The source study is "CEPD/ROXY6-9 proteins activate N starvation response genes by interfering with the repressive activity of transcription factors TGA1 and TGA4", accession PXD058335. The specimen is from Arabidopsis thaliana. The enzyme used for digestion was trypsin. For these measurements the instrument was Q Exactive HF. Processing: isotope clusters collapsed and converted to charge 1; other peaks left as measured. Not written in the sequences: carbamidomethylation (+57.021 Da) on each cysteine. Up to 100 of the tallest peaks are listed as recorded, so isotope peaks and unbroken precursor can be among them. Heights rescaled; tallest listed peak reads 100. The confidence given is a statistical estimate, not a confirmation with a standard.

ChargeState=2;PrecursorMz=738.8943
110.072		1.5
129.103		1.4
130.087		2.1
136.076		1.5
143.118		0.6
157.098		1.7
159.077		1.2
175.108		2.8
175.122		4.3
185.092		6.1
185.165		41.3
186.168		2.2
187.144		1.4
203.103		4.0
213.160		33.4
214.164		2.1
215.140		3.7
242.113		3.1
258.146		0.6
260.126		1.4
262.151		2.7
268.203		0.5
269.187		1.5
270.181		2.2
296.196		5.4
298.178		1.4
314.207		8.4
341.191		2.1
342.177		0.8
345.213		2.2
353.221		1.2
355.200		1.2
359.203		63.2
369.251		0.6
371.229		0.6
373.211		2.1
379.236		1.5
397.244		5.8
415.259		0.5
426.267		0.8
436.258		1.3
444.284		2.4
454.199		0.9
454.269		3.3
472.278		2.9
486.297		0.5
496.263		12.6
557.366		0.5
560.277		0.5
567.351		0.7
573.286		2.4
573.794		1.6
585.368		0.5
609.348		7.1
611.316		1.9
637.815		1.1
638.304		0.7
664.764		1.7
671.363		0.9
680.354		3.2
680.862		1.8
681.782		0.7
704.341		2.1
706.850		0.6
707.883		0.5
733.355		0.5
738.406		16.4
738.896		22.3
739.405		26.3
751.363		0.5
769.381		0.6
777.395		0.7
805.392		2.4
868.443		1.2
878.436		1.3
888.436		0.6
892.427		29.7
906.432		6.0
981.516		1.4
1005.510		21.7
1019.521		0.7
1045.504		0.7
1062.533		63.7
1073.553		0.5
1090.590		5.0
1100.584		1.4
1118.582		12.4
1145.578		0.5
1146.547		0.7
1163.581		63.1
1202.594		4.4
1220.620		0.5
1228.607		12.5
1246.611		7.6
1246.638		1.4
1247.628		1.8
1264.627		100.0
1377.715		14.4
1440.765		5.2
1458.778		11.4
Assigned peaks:
y(12): 1264.627
y(10): 1062.533
y(3): 359.203
y(11): 1163.581
a(2): 185.165
b(2): 213.160
y(8): 892.427
precursor^2+: 738.896
y(9): 1005.510
y(13): 1377.715
y(4): 496.263
b(11): 1118.582
b(3): 314.207
y(12)-H2O: 1246.611
y(5): 609.348
int PS: 185.092
b(4)-H2O: 397.244
b(3)-H2O: 296.196
a(11): 1090.590
y(1): 175.122
int TT: 203.103
int LT: 215.140
b(5)-H2O: 454.269
y(13)-H2O^2+: 680.354
int TTG-H2O: 242.113
b(5): 472.278
int TT-CO: 175.108
y(2): 262.151
a(5): 444.284
y(11)-H2O^2+: 573.286
a(2) iso1: 186.168
b(2) iso1: 214.164
y(3)-H2O: 341.191
int LTTG: 373.211
y(13)-H2O^2+ iso1: 680.862
int PS-CO: 157.098
imm(H): 110.072
int TTG: 260.126
int LT-CO: 187.144
b(11)-H2O: 1100.584
b(10): 981.516
int TG: 159.077
b(9): 868.443
y(3)-NH3: 342.177
y(11)-NH3: 1146.547
y(10)-NH3: 1045.504
b(6)-H2O: 567.351
y(7)-H2O: 777.395
b(4): 415.259
y(11)-H2O: 1145.578
Call: VLTTGIN[-17.0265]GELHPSR, medium, 70%
Observed mass: 1475.774 Da